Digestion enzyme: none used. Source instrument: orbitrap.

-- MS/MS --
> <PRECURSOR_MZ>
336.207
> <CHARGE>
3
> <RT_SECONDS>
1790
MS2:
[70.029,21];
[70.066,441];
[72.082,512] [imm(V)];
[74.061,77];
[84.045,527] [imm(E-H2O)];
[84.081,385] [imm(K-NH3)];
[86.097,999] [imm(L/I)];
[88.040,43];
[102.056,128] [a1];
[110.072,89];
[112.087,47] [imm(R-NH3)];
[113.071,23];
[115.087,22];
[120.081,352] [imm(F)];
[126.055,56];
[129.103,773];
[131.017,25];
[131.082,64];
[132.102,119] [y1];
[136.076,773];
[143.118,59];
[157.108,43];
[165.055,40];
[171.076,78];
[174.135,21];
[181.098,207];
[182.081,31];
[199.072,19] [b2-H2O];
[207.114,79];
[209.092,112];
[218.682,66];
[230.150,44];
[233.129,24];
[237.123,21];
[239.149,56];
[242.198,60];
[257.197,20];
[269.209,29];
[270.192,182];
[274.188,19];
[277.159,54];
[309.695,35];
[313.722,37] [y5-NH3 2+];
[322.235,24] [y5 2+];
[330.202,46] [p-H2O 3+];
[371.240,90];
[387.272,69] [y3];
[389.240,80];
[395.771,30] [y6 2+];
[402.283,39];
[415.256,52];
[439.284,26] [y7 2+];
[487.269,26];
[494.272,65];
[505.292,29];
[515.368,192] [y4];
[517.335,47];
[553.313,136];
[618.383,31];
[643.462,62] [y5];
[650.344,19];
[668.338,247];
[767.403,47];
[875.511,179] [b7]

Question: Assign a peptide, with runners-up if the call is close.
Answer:
1. ESFKKRVI (99%)

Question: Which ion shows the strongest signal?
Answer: m/z 86.097 = imm(L/I); the immonium ion of leucine or isoleucine.

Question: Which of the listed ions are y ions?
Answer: y1, y3, y4, y5, y6 and y7.

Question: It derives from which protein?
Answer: Nuclear autoantigen Sp-100 (SP100, P23497), residues 393 to 400.

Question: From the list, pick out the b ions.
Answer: b7.